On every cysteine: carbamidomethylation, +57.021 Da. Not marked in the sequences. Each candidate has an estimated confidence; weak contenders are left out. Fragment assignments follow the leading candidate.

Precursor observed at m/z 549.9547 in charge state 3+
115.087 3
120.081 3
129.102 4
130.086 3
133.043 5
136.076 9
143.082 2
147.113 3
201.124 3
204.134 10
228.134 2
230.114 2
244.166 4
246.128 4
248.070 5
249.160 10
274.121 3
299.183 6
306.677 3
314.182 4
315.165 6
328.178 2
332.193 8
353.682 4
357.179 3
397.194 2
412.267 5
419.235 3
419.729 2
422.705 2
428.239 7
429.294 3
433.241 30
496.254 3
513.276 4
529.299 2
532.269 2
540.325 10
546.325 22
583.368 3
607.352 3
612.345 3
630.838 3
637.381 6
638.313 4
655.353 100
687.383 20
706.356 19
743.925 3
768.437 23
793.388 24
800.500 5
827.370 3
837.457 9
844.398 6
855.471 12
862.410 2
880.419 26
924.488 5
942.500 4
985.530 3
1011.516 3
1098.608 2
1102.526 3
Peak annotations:
y1 +K 147.113
y2 +G 204.134
y3 +Q 332.193
y4 +T 433.241
y5 +I 546.325
y6 +C 706.356
y6²⁺ 353.682
y7 +S 793.388
y7²⁺ 397.194
y8 +S 880.419
b1 +(carb)-V 143.082
b2 +R 299.183
b3 +L 412.267
b4 +Q 540.325
b5 +D 655.353
b5²⁺ 328.178
b6 +L 768.437
b7 +S 855.471
b7²⁺ 428.239
b8 +S 942.500
b9 +C 1102.526
y1-H2O 129.102
y1-NH3 130.086
y3-H2O 314.182
y3-NH3 315.165
y5-NH3 529.299
y8-H2O 862.410
b7-H2O 837.457
b7-H2O²⁺ 419.235
b7-NH3²⁺ 419.729
b8-H2O 924.488
a1 115.087
internal LS 201.124
internal TQ 230.114
internal CI-CO 246.128
internal SC 248.070
internal CI 274.121
internal LQD 357.179
internal RLQD 513.276
immonium C(cam) 133.043
ID: (carb)-VRLQDLSSCITQGK
Conf.: 99%
Modifications: carbamylation on the N-terminus; Chemical formula: C67H118N22O24S; Matched intensity: 79%; Bond coverage: 13 of 13; Protein match: Protein PML (PML, P29590); Species: Homo sapiens

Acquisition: Species of origin: Homo sapiens. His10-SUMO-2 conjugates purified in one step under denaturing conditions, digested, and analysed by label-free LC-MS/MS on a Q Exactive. Experimental condition: strain: U2OS; treatment: untreated; time: 0 h; extract: His10-SUMO-2 conjugate purification (denaturing). Protease used: trypsin. Dissociation method: HCD.